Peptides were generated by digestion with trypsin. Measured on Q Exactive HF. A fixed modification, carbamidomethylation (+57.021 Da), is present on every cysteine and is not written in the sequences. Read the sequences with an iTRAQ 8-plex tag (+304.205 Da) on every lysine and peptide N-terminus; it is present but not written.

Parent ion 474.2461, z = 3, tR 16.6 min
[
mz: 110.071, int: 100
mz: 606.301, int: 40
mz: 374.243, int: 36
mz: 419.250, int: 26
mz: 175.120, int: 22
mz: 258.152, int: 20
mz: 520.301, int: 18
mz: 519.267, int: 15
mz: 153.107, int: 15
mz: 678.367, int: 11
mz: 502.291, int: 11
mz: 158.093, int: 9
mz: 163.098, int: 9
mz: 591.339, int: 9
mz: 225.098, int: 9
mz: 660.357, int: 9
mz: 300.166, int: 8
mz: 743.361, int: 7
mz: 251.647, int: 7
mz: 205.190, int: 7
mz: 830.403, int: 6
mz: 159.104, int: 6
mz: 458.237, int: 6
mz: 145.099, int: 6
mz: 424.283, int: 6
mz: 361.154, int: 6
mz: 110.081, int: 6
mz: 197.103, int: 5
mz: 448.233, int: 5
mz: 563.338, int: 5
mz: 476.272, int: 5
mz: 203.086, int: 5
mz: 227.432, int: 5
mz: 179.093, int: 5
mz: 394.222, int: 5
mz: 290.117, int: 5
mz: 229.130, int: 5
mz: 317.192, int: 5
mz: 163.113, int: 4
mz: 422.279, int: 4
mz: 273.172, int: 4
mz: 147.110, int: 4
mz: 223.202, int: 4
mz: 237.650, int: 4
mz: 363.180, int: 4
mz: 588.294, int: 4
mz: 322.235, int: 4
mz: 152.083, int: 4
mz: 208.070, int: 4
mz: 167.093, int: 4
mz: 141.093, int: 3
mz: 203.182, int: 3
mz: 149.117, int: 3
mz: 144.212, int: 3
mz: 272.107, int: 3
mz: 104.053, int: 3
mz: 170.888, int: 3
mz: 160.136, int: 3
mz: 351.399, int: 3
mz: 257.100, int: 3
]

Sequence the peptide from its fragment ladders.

The precursor has m/z 474.2461 and charge 3+, which gives a neutral mass of 1419.716 Da.

Reading from the C-terminal end, the y series starts at water plus a proton (19.018):
y1 175.120: +156.102 = R
y3 317.192: +142.072 = a gap consistent with A + A
y4 448.233: +131.041 = M
y5 519.267: +71.034 = A
y6 606.301: +87.034 = S
y7 743.361: +137.060 = H
y8 830.403: +87.042 = S
Last y -> MH+ (whole peptide): 590.32 = a gap, left open

b ladder, read from the N-terminal end, beginning with a proton (1.007):
b1 419.250: +418.243 = N with the terminal +304.21
b2 520.301: +101.051 = T
b3 591.339: +71.038 = A
b4 678.367: +87.028 = S

From these steps alone: NTASHSAM[142.072]R.

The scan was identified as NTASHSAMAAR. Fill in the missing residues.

AA accounts for the 142.072 gap (calc. 142.074).
Whole peptide: calculated 1419.720 Da, measured 1419.716.

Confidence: very strong
Assigned peaks: 104.053: imm M; 110.071: imm H; 158.093: y_1-NH3; 175.120: y_1; 197.103: SH-CO internal; 203.086: AM internal; 225.098: SH internal; 229.130: y_2-NH3; 272.107: SAM-H2O internal; 290.117: SAM internal; 300.166: y_3-NH3; 317.192: y_3; 361.154: SAMA internal; 363.180: y_7-H2O(2+); 419.250: b_1; 448.233: y_4; 502.291: b_2-H2O; 519.267: y_5; 520.301: b_2; 563.338: a_3; 588.294: b_9(2+); 591.339: b_3; 606.301: y_6; 660.357: b_4-H2O; 678.367: b_4; 743.361: y_7; 830.403: y_8